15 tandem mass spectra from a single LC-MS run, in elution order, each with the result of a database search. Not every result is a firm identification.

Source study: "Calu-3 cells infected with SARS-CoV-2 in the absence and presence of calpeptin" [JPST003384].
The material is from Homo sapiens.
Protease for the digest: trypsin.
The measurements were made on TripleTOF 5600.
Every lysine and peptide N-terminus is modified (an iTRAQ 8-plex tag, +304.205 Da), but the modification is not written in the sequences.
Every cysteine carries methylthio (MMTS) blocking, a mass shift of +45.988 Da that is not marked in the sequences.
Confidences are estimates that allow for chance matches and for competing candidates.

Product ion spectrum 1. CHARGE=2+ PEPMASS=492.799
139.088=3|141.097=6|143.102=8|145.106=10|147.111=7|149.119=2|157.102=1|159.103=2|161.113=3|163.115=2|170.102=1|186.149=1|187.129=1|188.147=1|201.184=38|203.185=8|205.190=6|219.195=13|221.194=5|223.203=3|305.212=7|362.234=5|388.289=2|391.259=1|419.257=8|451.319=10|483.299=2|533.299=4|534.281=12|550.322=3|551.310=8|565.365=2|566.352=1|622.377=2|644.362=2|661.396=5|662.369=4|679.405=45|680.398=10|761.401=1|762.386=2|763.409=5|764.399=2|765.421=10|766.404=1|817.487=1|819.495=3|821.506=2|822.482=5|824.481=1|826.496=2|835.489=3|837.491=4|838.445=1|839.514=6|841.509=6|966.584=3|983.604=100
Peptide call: no peptide assigned

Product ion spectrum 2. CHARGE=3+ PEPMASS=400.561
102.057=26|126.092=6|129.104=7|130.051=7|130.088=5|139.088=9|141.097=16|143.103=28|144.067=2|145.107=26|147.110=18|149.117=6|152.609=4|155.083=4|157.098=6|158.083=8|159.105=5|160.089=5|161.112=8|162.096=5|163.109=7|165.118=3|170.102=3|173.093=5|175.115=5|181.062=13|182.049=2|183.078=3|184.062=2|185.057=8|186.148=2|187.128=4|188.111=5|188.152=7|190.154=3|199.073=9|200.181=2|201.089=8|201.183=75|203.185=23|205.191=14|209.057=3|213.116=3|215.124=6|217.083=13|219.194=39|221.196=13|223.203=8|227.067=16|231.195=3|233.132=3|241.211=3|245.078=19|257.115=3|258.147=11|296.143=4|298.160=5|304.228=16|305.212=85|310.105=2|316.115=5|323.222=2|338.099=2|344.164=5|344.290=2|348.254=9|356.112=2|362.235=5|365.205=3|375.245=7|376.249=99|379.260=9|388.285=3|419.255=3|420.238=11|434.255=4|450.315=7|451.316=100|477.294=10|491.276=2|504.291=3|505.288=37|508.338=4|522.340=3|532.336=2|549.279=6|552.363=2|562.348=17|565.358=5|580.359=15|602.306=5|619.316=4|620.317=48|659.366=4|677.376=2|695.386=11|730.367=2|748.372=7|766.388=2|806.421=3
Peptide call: no reliable match

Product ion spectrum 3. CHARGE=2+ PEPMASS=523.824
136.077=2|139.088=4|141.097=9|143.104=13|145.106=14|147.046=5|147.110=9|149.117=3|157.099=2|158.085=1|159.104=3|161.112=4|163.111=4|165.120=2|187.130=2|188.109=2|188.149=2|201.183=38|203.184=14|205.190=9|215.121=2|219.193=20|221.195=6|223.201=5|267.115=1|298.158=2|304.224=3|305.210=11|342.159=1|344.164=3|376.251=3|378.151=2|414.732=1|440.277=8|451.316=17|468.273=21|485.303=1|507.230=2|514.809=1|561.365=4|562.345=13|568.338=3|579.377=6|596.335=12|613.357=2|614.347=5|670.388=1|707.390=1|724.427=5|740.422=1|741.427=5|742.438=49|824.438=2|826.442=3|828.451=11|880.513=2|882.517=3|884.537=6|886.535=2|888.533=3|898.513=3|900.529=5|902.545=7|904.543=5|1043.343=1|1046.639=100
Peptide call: none found

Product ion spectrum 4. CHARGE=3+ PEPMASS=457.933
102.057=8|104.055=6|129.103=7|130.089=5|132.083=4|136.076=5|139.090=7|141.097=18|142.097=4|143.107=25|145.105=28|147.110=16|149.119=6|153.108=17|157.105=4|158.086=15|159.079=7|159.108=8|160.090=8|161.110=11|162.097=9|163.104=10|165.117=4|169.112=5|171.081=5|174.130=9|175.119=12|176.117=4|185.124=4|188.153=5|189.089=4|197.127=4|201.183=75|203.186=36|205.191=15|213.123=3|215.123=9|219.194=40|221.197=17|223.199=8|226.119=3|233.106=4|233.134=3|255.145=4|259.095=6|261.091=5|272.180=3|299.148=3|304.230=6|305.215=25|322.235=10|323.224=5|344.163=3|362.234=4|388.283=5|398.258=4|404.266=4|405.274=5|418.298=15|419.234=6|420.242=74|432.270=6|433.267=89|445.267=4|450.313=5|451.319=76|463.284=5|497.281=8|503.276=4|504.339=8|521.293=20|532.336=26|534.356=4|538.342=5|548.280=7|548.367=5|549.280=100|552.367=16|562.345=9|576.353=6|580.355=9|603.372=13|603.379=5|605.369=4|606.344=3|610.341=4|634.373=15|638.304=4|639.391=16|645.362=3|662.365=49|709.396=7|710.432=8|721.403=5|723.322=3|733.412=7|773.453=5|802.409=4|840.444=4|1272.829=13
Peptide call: DELASTK 85%; alternatively none of these 15%
Modifications: only the fixed ones
Molecular formula: C45[13C]14H102N14[15N]2O20
Peak labels: 305.215 is tag ion, 420.242 is b1, 451.319 is y1, 521.293 is a2, 534.356 is y2-H2O, 549.280 is b2, 552.367 is y2, 634.373 is a3, 639.391 is y3, 662.365 is b3, 710.432 is y4, 733.412 is b4, 802.409 is b5-H2O

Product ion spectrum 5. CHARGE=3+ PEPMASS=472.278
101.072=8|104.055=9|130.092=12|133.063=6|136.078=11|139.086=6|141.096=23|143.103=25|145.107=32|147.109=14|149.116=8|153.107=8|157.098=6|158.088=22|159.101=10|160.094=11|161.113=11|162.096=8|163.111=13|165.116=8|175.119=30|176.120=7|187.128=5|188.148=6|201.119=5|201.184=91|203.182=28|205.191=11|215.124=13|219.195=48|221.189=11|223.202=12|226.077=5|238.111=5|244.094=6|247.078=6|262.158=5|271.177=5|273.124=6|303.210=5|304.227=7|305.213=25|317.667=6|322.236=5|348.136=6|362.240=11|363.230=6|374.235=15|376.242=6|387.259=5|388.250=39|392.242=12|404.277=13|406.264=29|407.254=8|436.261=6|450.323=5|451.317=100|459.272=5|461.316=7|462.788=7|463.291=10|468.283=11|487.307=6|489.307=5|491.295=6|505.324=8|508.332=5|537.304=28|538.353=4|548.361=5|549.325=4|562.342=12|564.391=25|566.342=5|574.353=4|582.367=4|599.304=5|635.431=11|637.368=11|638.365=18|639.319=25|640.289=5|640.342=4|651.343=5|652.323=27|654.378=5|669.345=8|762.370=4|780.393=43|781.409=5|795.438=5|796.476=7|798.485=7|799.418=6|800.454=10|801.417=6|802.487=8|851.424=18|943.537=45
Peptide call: TMDQALK 75%; alternatively none of these 25%
Peak labels: 101.072 is immonium Q, 104.055 is immonium M, 305.213 is tag ion, 406.264 is b1, 451.317 is y1, 537.304 is b2, 635.431 is y3, 652.323 is b3, 762.370 is b4-H2O, 780.393 is b4, 851.424 is b5

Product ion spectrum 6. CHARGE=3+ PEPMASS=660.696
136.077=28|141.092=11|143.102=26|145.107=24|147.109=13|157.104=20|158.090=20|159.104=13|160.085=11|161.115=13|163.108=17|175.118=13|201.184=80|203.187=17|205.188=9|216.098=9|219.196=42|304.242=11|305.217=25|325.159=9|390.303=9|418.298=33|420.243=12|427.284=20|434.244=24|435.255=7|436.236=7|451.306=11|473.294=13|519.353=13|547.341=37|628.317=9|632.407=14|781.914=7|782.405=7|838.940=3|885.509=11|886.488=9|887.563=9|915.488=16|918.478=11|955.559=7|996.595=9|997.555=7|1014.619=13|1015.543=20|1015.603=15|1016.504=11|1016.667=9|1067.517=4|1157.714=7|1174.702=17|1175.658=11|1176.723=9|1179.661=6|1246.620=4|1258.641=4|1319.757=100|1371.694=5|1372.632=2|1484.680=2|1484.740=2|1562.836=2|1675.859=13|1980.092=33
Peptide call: unknown

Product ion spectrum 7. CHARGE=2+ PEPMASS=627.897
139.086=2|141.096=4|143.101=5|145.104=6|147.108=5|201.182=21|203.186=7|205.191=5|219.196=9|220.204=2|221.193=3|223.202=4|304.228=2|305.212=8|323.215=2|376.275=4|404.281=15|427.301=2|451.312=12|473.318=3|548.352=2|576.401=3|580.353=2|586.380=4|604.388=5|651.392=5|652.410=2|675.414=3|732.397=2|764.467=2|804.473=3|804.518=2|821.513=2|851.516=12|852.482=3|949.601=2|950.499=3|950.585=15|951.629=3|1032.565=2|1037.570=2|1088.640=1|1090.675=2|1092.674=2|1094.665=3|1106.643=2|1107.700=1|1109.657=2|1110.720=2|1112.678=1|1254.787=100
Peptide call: unassigned

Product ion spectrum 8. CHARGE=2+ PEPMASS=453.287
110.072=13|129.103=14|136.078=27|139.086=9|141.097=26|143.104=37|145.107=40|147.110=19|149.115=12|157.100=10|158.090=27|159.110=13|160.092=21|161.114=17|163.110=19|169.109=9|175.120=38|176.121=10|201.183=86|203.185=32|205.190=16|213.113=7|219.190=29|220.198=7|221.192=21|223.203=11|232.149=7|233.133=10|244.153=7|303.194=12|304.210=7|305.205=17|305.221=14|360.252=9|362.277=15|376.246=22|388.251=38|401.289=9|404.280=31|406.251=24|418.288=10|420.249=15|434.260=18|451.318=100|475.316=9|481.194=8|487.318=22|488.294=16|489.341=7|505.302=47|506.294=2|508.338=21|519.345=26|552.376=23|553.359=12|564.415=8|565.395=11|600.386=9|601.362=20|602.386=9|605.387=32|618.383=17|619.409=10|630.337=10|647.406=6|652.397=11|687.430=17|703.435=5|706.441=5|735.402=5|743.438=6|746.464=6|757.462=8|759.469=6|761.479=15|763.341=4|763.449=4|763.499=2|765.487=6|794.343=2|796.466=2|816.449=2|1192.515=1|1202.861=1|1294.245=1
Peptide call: no peptide assigned

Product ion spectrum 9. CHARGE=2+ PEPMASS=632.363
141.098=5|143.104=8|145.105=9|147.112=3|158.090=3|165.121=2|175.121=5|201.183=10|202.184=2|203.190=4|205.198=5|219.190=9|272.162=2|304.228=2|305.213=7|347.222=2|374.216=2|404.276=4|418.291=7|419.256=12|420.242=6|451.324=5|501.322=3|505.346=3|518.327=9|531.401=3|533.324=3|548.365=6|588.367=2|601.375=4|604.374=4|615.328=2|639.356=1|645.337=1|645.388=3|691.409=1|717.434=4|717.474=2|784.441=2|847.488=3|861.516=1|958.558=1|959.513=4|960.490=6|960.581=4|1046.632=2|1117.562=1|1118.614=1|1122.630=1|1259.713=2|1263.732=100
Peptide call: no reliable match

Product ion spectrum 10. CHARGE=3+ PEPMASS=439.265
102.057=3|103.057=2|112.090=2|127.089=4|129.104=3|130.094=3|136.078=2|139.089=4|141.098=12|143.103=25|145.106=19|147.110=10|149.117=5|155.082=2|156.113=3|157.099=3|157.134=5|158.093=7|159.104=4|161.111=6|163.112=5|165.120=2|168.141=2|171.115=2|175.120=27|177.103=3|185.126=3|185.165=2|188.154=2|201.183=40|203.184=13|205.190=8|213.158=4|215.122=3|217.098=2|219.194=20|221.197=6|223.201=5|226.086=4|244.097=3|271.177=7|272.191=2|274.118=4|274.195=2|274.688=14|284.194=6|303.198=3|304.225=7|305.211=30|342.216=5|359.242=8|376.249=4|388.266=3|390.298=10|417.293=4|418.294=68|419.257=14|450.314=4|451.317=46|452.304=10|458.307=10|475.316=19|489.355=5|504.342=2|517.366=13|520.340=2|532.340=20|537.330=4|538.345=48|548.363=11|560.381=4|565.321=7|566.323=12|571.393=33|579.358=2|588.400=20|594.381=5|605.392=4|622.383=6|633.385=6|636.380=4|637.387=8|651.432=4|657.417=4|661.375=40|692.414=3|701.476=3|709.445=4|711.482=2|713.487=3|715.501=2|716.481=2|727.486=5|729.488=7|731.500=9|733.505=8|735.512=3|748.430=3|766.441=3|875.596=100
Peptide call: no peptide assigned

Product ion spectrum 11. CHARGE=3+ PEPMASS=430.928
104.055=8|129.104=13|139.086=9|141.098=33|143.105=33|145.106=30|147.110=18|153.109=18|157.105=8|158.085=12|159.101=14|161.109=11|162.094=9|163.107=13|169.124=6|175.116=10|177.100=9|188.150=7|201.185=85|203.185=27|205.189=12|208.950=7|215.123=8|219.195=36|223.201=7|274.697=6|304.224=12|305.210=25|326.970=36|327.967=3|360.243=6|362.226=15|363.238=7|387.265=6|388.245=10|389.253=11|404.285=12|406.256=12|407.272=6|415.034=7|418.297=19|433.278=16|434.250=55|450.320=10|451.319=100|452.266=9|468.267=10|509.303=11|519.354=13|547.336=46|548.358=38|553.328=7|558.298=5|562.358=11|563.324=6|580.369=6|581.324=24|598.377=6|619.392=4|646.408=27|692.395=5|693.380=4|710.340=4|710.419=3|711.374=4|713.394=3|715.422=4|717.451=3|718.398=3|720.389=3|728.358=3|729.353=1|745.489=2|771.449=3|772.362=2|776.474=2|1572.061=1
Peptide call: no reliable match

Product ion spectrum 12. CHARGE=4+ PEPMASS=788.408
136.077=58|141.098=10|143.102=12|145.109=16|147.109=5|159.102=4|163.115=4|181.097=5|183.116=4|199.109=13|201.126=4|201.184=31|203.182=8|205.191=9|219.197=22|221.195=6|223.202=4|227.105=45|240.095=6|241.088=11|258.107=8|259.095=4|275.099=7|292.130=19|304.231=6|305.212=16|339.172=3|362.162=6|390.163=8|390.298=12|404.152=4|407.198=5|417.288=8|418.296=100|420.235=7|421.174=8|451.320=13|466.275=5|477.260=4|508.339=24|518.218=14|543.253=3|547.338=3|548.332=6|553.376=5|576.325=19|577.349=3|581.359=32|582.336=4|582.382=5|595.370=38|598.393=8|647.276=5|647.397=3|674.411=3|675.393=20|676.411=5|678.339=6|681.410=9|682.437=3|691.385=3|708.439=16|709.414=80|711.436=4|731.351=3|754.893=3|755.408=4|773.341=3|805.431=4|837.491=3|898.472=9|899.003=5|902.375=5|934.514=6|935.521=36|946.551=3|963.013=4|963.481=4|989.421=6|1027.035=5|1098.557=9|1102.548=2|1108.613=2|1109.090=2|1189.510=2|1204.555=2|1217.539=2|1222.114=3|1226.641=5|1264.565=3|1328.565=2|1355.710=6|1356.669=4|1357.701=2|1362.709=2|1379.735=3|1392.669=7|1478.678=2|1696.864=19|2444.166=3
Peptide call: LYQPEYQEVSTEEQREEISGK 99%
Modifications: only the fixed ones
Molecular formula: C123[13C]14H216N34[15N]2O48
Peak labels: 136.077 is immonium Y, 240.095 is internal QE-H2O, 258.107 is internal QE, 292.130 is internal YQ, 305.212 is tag ion, 390.163 is internal PEY, 390.298 is a1, 418.296 is b1, 421.174 is internal EYQ, 451.320 is y1, 508.339 is y2, 543.253 is internal EEQR, 553.376 is a2, 581.359 is b2, 595.370 is y3, 709.414 is b3, 754.893 is y10 2+, 805.431 is y11 2+, 837.491 is y5, 898.472 is y13 2+, 935.521 is b5, 1027.035 is y15 2+, 1098.557 is b6, 1226.641 is b7, 1362.709 is y9-NH3, 1379.735 is y9, 1696.864 is y12

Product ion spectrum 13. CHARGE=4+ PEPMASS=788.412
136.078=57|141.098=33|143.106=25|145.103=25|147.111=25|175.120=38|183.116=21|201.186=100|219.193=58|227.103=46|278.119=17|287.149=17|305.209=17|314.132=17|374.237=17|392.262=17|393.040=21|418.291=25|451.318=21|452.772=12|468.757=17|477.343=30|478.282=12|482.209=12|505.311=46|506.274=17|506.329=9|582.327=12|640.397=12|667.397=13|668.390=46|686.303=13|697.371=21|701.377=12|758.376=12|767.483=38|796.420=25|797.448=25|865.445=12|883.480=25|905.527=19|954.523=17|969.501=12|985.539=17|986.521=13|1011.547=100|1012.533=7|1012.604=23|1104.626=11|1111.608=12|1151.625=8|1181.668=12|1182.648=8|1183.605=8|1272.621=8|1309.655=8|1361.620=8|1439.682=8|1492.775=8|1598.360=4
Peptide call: SLYQSAGVAPESFEYIEAHGTGTK 75%; alternatively none of these 25%
Peak labels: 136.078 is immonium Y, 451.318 is y1, 477.343 is a2, 640.397 is a3, 668.390 is b3, 883.480 is b5, 954.523 is b6, 1011.547 is b7, 1181.668 is b9, 1183.605 is b19-H2O 2+, 1492.775 is y11-NH3

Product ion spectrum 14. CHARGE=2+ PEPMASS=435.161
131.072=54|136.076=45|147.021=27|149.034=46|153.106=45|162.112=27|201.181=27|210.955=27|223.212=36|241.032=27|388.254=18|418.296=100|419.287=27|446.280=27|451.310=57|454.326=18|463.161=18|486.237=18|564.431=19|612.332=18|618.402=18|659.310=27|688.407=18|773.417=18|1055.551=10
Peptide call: unidentified

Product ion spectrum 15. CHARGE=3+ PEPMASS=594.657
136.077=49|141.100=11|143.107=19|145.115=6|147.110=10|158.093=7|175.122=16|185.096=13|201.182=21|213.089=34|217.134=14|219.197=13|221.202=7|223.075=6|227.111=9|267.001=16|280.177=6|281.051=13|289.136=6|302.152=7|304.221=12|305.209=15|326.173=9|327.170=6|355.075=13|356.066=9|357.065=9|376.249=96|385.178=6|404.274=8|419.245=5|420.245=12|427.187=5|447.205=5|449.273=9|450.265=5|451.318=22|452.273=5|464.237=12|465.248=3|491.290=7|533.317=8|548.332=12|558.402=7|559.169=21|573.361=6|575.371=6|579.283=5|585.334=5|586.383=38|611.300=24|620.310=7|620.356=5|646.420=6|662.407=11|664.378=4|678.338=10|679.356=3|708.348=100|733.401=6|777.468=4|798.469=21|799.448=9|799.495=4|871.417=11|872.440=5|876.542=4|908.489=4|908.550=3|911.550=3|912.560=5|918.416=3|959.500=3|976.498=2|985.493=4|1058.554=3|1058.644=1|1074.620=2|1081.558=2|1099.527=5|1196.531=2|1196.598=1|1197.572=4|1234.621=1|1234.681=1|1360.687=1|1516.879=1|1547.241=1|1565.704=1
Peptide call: APLPDLYPFGTMR 99%
Modifications: only the fixed ones
Molecular formula: C76[13C]7H128N19[15N]O21S
Peak labels: 136.077 is immonium Y, 158.093 is y1-NH3, 175.122 is y1, 213.089 is internal PD, 289.136 is y2-NH3, 302.152 is internal PFG, 326.173 is internal LPD, 376.249 is b1, 447.205 is y4-NH3, 464.237 is y4, 558.402 is a3, 586.383 is b3, 611.300 is y5, 708.348 is y6, 798.469 is b5, 871.417 is y7, 911.550 is b6, 1074.620 is b7, 1099.527 is y9, 1196.598 is y10